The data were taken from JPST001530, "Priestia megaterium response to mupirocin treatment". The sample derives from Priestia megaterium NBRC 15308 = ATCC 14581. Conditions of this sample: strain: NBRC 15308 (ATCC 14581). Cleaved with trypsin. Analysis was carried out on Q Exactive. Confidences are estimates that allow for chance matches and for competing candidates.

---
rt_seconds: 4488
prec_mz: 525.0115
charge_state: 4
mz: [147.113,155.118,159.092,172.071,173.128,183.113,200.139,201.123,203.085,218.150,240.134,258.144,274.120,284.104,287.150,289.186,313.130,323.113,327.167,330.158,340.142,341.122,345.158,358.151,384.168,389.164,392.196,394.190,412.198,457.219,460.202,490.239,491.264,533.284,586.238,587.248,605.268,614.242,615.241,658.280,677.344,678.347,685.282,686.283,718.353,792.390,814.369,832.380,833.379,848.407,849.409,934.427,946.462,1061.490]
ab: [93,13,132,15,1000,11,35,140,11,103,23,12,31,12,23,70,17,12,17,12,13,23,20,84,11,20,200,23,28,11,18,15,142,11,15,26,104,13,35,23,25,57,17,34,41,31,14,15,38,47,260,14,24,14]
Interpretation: FRGEDLTDLGRFEDLDAK
Conf.: very likely
Modifications: none
Formula: C91H141N25O32
Calculated mass: 2096.0174 Da
Error: -0.3 ppm
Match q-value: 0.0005
Protein's organism: Priestia megaterium
Order not shown by the fragments: F1-E4, T7-D8, L9-D16
Marked peaks: y1 = 147.113; y2-18 = 200.139; y2-17 = 201.123; y2 = 218.150; b2-17 = 287.150; b4 = 490.239; b5 = 605.268; b6 = 718.353; b8 = 934.427